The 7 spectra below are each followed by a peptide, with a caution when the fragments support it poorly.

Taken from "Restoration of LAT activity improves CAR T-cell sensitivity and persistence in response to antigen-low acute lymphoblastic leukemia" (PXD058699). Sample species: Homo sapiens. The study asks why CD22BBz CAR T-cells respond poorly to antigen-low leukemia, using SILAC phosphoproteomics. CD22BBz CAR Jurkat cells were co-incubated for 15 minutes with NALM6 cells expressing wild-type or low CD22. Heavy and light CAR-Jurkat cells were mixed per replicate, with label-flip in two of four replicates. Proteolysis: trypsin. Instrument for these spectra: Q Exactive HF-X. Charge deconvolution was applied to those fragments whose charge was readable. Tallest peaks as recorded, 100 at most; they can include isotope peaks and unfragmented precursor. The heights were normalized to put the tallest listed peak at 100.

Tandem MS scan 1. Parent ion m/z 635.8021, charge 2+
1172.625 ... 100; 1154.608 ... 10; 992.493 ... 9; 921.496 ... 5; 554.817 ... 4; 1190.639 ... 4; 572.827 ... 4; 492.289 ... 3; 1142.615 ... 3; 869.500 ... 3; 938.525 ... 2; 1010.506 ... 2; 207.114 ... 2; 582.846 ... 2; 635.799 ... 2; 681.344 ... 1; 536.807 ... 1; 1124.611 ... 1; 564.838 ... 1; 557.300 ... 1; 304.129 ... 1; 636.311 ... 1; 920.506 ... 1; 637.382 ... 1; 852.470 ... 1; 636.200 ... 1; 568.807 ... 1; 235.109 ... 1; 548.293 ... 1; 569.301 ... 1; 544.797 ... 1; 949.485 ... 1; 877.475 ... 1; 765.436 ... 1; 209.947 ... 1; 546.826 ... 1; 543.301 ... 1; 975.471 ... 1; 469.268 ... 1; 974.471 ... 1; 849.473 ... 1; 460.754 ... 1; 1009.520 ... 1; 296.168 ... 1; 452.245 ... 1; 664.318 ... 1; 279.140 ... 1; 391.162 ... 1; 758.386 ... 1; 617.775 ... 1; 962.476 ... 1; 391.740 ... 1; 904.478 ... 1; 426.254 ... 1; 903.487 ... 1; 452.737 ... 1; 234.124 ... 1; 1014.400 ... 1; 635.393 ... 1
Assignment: SFS[Phospho]SQR[Label:13C(6)]PVDR[Label:13C(6)]
Posterior probability: 0.45
Not ruled out: S[Phospho]FSSQR[Label:13C(6)]PVDR[Label:13C(6)], 0.40
Fragment matches (best match): a2 = 207.11, b2 = 235.11, y2-NH3 = 279.14, y2 = 296.17, b3-H3PO4 = 304.13, b4-H3PO4 = 391.16, y6++ = 391.74, y7-H2O++ = 426.25, y4 = 492.29, y9-H3PO4++ = 543.30, precursor++ = 635.80, b6-H3PO4 = 681.34, y6-NH3 = 765.44, y7-NH3 = 852.47, y7 = 869.50, b8-H3PO4 = 877.48, y8-H3PO4 = 938.53, b9-H3PO4 = 992.49

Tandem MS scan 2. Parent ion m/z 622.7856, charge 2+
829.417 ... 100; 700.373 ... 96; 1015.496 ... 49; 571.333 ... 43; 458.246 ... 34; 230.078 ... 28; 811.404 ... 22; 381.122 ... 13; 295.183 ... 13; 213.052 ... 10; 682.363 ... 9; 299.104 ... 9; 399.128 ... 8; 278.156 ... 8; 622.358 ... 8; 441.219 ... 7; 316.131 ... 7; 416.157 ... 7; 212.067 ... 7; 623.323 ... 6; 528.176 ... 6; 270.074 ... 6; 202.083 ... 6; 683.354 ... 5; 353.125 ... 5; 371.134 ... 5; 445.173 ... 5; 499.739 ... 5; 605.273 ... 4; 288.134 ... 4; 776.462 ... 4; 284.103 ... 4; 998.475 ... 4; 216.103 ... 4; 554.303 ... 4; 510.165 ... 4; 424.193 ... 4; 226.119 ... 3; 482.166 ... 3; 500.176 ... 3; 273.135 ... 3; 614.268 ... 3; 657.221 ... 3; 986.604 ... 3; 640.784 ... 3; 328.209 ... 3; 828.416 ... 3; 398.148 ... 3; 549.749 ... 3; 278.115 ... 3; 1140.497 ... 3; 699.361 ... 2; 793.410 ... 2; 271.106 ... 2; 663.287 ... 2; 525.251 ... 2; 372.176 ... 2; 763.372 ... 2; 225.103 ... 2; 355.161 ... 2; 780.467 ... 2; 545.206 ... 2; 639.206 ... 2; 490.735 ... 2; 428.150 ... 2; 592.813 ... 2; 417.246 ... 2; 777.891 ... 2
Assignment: DNWEELYNR[Label:13C(6)]
Posterior probability: 0.99
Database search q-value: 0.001
Fragment matches: a2 = 202.08, b2-H2O = 212.07, b2-NH3 = 213.05, b2 = 230.08, internal YN = 278.12, y2-NH3 = 278.16, internal WE-CO = 288.13, y2 = 295.18, internal WE = 316.13, internal EEL = 372.18, b3-H2O = 398.15, b3-NH3 = 399.13, b3 = 416.16, y3-NH3 = 441.22, internal WEE = 445.17, y3 = 458.25, y7-NH3++ = 499.74, b4-NH3 = 528.18, b4 = 545.21, y4-NH3 = 554.30, y4 = 571.33, precursor-NH3++ = 614.27, b5-NH3 = 657.22, y5-H2O = 682.36, y5 = 700.37, y6-H2O = 811.40, y6 = 829.42, y7-NH3 = 998.48, y7 = 1015.50

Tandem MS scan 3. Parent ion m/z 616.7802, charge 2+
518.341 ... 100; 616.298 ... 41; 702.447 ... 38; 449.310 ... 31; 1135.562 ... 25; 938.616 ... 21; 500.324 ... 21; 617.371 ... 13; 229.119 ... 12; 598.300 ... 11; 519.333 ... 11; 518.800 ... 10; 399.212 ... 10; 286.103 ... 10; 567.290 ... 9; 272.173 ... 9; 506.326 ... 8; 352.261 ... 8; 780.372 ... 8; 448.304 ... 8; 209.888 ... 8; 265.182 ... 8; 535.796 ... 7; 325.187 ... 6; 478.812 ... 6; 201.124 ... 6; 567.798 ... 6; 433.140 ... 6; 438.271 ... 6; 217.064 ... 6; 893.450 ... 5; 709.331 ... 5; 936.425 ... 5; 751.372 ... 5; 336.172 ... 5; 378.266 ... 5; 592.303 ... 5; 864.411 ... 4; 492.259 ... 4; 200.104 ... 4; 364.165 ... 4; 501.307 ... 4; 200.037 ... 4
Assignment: S[Phospho]ESM[Oxidation]PVQLNK[Label:2H(4)]
Posterior probability: 0.70
Not ruled out: SES[Phospho]M[Oxidation]PVQLNK[Label:2H(4)], 0.30
Fragment matches (best match): y2 = 265.18, b3-H3PO4 = 286.10, y3 = 378.27, b4-H3PO4 = 433.14, y4 = 506.33, precursor-H3PO4++ = 567.80, y6 = 702.45

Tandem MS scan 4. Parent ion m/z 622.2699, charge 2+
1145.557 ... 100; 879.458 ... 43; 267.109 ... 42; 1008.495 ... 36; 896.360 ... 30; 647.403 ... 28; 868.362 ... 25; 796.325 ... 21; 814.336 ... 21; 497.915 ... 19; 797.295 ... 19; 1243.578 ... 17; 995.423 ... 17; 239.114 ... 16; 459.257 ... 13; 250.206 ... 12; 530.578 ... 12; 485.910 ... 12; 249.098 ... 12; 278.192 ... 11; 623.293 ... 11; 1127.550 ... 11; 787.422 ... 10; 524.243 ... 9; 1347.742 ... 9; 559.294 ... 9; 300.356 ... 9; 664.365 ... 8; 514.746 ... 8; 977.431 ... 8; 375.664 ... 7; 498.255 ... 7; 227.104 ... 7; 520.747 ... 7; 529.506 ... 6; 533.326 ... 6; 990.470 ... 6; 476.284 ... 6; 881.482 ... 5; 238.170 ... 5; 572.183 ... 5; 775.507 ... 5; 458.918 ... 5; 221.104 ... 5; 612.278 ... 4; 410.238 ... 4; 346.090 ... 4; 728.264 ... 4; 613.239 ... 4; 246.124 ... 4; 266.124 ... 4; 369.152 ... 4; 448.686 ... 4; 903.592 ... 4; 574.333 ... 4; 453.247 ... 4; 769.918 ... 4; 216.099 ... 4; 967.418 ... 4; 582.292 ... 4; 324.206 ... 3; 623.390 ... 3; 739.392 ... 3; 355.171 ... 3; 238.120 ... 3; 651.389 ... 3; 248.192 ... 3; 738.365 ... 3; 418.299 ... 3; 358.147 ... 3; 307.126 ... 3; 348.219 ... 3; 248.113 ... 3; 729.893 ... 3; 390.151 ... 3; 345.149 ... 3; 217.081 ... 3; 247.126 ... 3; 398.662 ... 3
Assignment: HESQMDS[Phospho]VVK[Label:2H(4)]
Posterior probability: 0.99
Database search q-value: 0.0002
Fragment matches: a2 = 239.11, b2-H2O = 249.10, y2 = 250.21, b2 = 267.11, b5++ = 307.13, y4-H3PO4 = 418.30, b8-H3PO4++ = 448.69, y5-H3PO4 = 533.33, b5 = 613.24, y6-H3PO4 = 664.37, b6 = 728.26, b7-H3PO4 = 797.30, y8-H3PO4 = 879.46, b8-H3PO4 = 896.36, y8 = 977.43, b9-H3PO4 = 995.42, y9-H3PO4 = 1008.50

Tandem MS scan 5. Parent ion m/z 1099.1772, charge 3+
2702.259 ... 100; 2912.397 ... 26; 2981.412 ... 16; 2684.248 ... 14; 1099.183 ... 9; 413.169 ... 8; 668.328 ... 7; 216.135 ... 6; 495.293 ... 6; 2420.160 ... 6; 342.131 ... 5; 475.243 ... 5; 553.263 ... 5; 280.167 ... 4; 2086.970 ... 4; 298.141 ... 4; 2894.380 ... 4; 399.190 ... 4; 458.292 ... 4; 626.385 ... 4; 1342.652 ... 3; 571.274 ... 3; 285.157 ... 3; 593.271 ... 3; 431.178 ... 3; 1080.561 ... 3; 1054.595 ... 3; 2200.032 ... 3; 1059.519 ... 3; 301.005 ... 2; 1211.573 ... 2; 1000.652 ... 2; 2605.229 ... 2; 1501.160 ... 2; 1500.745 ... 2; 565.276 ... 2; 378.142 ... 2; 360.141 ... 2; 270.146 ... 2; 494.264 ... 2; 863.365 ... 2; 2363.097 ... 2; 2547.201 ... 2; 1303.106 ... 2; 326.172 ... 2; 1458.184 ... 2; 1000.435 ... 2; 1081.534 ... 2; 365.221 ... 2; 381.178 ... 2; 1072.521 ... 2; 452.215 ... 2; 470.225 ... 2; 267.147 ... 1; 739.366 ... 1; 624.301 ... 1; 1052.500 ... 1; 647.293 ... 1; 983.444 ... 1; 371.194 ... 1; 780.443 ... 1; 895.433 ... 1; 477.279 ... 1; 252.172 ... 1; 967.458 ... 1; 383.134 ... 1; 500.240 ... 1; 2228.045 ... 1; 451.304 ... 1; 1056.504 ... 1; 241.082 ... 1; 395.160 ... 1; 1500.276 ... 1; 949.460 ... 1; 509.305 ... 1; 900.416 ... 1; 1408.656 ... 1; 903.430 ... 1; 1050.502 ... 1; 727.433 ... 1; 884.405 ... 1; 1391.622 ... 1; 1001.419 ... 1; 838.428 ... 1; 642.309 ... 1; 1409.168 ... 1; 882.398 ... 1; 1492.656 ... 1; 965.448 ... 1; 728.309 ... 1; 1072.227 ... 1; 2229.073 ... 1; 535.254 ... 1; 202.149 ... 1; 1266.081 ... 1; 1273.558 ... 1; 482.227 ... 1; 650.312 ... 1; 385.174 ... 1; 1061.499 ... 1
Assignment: SKS[Phospho]PIPGQGYLGTERPSSVSSVHSEGDYHR at M+1
Posterior probability: 0.90
Fragment matches: b2 = 216.14, b3-H3PO4 = 285.16, internal PIPG = 365.22, internal PSSV = 371.19, internal S[Phospho]PI = 378.14, b3 = 383.13, y3 = 475.24, b5-H3PO4 = 495.29, a5 = 565.28, b5 = 593.27, b12-H2O++ = 624.30, y5 = 647.29, y7 = 863.37, y16++ = 900.42, y8 = 1000.44, y23-NH3++ = 1266.08, y11 = 1273.56, y24++ = 1303.11, y19 = 2086.97, y20 = 2200.03, y21 = 2363.10, y22 = 2420.16, y24 = 2605.23, y25-H2O = 2684.25, y25 = 2702.26, y27-H2O = 2894.38, y27 = 2912.40, y28-H3PO4 = 2981.41

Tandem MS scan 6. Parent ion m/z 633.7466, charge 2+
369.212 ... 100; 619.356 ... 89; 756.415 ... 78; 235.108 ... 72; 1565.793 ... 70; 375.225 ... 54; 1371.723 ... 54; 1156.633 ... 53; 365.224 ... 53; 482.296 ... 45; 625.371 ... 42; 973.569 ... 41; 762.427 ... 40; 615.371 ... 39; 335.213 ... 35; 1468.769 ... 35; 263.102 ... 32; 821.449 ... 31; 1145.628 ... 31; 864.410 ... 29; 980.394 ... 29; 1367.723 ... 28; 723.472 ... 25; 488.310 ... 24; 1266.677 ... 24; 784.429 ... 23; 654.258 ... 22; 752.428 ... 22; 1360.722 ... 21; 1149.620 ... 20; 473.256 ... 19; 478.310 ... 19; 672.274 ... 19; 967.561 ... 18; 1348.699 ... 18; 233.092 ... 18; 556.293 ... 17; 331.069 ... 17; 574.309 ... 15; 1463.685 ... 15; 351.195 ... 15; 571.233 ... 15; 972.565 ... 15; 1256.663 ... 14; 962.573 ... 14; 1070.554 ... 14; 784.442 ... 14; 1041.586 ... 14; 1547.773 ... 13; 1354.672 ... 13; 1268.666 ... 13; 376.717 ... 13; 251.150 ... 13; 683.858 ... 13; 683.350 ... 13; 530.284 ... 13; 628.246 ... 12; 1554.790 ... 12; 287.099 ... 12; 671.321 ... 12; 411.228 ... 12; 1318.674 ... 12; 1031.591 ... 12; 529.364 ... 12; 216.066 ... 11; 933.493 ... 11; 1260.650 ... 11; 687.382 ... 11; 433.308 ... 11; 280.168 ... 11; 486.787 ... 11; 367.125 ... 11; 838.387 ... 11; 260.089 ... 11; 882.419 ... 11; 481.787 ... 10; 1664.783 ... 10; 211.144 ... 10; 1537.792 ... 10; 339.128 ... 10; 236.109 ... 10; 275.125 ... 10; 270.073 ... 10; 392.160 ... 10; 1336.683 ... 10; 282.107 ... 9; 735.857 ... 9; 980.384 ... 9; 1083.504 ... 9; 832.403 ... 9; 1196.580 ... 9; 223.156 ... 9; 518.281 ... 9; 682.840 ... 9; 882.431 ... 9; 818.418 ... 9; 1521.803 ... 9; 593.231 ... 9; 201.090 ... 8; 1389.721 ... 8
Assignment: GNDPLTS[Phospho]S[Phospho]PGR[Label:13C(6)]
Posterior probability: 0.50
Fragment matches: b3-NH3 = 270.07, b3 = 287.10, y3 = 335.21, b4-NH3 = 367.13, y5-H3PO4 = 571.23, y6-H3PO4 = 672.27, y8-H3PO4 = 882.42, y8 = 980.39

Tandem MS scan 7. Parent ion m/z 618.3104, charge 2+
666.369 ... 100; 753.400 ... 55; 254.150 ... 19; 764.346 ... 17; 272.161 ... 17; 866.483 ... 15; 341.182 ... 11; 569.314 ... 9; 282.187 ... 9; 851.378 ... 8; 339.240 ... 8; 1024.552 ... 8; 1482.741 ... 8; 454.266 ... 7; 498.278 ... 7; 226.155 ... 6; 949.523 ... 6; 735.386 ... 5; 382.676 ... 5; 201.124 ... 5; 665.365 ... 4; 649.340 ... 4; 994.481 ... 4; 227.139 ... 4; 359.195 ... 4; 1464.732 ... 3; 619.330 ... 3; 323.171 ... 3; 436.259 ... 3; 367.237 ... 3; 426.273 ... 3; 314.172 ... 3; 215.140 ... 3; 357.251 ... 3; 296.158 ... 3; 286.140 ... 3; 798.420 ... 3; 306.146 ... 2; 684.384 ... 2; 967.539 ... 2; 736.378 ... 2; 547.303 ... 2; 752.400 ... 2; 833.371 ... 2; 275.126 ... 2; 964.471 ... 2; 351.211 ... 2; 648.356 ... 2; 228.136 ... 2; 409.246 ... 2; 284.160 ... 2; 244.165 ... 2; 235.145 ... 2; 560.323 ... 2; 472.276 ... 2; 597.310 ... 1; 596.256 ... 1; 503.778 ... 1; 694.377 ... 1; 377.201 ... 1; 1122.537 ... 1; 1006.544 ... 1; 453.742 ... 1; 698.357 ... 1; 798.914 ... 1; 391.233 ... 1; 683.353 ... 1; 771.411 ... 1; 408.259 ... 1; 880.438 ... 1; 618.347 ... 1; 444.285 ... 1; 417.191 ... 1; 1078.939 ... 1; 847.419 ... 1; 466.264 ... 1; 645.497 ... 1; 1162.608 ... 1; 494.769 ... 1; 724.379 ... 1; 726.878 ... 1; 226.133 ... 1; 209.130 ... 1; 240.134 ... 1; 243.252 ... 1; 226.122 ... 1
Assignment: LGTLSPAFS[Phospho]TR[Label:13C(6)]
Posterior probability: 0.95
Not ruled out: LGTLSPAFST[Phospho]R[Label:13C(6)], 0.05
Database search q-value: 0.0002
Fragment matches (best match): internal LS = 201.12, internal TL = 215.14, a3 = 244.17, b3-H2O = 254.15, b3 = 272.16, y2 = 282.19, y3-H3PO4 = 351.21, internal GTLS = 359.20, b4-H2O = 367.24, y7-H3PO4++ = 377.20, y6++ = 382.68, y7-H2O++ = 417.19, a5 = 444.29, b5-H2O = 454.27, b5 = 472.28, y4-H3PO4 = 498.28, precursor-H3PO4++ = 569.31, y4 = 596.26, y6-H3PO4 = 666.37, y7-H3PO4 = 753.40, y6 = 764.35, y7-H2O = 833.37, y7 = 851.38, y8-H3PO4 = 866.48, y8 = 964.47, y9-H3PO4 = 967.54, y10-H3PO4 = 1024.55, y10 = 1122.54